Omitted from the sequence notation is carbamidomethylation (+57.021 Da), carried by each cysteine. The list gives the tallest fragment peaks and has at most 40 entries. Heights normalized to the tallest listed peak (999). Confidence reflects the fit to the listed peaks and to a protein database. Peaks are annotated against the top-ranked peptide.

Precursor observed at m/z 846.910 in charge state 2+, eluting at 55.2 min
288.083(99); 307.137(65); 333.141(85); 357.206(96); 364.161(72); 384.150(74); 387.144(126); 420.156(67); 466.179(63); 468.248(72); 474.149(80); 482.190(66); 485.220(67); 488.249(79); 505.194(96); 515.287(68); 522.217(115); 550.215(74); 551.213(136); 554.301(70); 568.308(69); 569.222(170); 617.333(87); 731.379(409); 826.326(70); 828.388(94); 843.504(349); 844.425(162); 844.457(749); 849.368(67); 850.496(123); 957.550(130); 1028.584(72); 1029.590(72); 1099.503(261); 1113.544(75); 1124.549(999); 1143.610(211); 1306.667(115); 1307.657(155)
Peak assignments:
617.333  y5
731.379  y6
844.457  y7
957.550  y8
1028.584  y9
1143.610  y10
1306.667  y11
288.083  b3
387.144  b4
550.215  b5
849.368  b8
522.217  a5
1029.590  y9 iso1
Candidate: GDDVYDAILNQTNVR
Probability correct: 99%
PTMs: none | Theoretical neutral mass: 1691.8115 Da | Matched intensity: 38% | Bond coverage: 8 of 14 | Order not shown by the fragments: G1-D3, Q11-R15

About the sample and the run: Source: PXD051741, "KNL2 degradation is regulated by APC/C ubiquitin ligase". The material is from Arabidopsis thaliana. Sample conditions: extract: IgG bead affinity purification, in-gel tryptic digest. Protein cleavage by trypsin. The experiment used maXis as its mass spectrometer.